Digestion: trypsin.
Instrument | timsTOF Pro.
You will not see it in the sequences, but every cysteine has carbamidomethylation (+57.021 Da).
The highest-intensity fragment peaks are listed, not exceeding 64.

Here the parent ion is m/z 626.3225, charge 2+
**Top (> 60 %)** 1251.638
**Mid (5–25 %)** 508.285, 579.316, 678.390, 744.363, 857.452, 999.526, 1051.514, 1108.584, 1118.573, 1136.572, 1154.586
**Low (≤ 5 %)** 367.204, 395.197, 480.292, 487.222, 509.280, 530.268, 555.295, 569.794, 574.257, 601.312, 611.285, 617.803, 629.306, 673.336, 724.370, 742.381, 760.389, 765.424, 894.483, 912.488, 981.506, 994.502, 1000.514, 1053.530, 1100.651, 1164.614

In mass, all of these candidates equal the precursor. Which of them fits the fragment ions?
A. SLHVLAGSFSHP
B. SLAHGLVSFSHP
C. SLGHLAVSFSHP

Pick C, SLGHLAVSFSHP. How many b and y ions does each candidate match? 9 for A, 11 for B and 16 for C.

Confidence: confident
Fragment assignments:
* 1251.64 = precursor
* 744.36 = y7
* 999.53 = b10
* 1136.57 = b11
* 1051.51 = y10
* 857.45 = y8
* 1108.58 = a11
* 678.39 = b7
* 579.32 = b6
* 508.29 = b5
* 1118.57 = b11-H2O
* 395.20 = b4
* 981.51 = b10-H2O
* 1164.61 = y11
* 994.50 = y9
* 765.42 = b8
* 574.26 = y5
* 367.20 = a4
* 673.34 = y6
* 480.29 = a5
* 912.49 = b9
* 894.48 = b9-H2O
* 487.22 = y4
* 617.80 = precursor-NH3++